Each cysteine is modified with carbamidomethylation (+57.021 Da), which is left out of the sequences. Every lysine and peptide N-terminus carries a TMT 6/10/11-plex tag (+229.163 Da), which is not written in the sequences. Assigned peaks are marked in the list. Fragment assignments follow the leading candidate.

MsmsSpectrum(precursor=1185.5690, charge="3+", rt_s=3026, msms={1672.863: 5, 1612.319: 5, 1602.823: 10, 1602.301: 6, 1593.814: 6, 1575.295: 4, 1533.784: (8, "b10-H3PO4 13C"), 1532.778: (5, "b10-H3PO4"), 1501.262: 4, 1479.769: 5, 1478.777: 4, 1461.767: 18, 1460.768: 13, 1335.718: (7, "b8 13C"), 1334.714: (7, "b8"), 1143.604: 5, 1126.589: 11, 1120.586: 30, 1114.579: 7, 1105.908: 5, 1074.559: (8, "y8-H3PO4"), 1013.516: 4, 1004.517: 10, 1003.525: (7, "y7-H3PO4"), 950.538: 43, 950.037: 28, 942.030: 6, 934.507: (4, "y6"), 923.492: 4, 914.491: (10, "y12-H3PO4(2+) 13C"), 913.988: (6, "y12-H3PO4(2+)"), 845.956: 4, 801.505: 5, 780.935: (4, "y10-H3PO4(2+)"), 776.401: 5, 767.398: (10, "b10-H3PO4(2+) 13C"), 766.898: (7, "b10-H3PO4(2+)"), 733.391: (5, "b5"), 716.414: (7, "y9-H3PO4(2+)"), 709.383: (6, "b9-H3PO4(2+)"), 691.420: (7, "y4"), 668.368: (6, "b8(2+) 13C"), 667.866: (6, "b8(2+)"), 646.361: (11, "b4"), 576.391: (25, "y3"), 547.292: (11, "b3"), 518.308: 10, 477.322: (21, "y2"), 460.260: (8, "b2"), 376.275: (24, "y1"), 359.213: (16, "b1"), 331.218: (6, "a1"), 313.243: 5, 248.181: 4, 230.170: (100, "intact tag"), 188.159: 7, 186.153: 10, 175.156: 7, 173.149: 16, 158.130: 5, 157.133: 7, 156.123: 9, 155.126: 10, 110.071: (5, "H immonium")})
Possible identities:
- ETSVSKEDT(+79.97)DHEEKAS(+79.97)NEDVTK - 0.99
Molecular formula: C131[13C]16H242N32[15N]4O60P2
Error: -0.9 ppm
Share of listed intensity explained: 50%
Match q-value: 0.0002
Protein: PC4 and SFRS1-interacting protein (PSIP1, O75475)
Species: Homo sapiens
Precursor neutral mass: 3553.685 Da
Residues the ladder does not order: K6-D8, T9-S16, N17-E18

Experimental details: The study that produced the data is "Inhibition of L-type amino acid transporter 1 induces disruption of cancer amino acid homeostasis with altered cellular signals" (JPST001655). Organism: Homo sapiens. Sample details: material: biliary tract cancer cells; strain: KKU-100; time: 15 min; extract: Fe(III)-IMAC phosphopeptide enrichment. The digest was prepared with trypsin. Acquired on Q Exactive.